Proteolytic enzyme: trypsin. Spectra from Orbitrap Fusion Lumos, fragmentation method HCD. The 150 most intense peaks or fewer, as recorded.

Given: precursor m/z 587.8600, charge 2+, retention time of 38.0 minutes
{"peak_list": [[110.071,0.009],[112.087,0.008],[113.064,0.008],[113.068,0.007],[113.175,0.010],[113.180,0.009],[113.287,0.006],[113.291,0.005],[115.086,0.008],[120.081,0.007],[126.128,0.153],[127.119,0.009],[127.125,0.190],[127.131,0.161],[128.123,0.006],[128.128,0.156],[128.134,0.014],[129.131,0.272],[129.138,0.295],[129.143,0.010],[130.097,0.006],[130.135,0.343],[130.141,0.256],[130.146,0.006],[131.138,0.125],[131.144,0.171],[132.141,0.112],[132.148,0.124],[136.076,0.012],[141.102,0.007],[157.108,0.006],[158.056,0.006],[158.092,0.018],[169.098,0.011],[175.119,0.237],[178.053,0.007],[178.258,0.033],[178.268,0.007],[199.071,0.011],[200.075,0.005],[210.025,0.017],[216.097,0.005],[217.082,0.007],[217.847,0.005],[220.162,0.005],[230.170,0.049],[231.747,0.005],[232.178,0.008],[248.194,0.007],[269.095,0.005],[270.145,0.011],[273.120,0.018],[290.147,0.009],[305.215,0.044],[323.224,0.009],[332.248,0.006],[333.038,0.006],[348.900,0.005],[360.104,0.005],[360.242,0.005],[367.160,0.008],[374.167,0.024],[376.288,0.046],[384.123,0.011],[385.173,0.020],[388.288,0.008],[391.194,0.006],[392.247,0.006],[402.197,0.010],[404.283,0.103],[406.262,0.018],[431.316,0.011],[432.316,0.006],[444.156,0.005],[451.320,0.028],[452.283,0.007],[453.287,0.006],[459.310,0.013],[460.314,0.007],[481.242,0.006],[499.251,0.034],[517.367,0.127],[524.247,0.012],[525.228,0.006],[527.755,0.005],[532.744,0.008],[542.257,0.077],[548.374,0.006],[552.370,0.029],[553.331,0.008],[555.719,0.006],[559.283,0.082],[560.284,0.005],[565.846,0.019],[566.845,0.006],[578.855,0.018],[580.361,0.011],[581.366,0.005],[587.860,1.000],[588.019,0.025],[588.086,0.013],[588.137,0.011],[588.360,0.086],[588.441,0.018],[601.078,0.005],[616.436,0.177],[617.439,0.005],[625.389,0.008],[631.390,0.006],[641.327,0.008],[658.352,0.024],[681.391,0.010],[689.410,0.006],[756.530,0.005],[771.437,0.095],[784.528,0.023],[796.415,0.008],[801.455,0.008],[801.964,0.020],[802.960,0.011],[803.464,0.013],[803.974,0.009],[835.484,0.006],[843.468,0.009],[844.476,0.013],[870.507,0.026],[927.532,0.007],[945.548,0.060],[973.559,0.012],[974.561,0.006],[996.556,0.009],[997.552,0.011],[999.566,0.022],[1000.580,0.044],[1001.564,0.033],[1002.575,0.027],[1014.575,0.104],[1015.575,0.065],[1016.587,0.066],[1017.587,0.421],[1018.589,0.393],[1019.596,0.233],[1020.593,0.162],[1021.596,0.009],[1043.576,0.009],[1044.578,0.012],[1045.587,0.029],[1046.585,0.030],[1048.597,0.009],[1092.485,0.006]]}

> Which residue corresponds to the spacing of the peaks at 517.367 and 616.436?
Peak-to-peak difference 99.069; matches valine (V), residue mass 99.068.

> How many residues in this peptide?
The peptide has 8 residues.

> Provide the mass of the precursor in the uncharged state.
1173.705 Da, the result of (m/z minus 1.00728) times 2.

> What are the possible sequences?
[TMTpro]-VLVPATDR (99%)

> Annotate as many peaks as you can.
175.119 y1
290.147 y2
391.194 y3
559.283 y5
658.352 y6
771.437 y7
404.283 b1
517.367 b2
616.436 b3
784.528 b5
157.108 y1-H2O
158.092 y1-NH3
273.120 y2-NH3
374.167 y3-NH3
542.257 y5-NH3
641.327 y6-NH3
376.288 a1
756.530 a5
578.855 precursor-H2O 2+
587.860 precursor 2+
141.102 internal PA-CO
169.098 internal PA
199.071 internal TD-H2O
217.082 internal TD
270.145 internal PAT
385.173 internal PATD
112.087 immonium R-NH3
305.215 whole tag
126.128 reporter ion
127.119 reporter ion
127.125 reporter ion
127.131 reporter ion
128.123 reporter ion
128.128 reporter ion
128.134 reporter ion
129.131 reporter ion
129.138 reporter ion
129.143 reporter ion
130.135 reporter ion
130.141 reporter ion
130.146 reporter ion
131.138 reporter ion
131.144 reporter ion
132.141 reporter ion
132.148 reporter ion
560.284 y5 isotope
617.439 b3 isotope

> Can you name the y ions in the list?
y1, y2, y3, y5, y6 and y7.

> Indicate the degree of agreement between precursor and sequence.
By calculation the m/z is 587.8594, which means an error of +1.0 ppm.

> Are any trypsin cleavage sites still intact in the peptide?
None present.

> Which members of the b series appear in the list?
b1, b2, b3 and b5.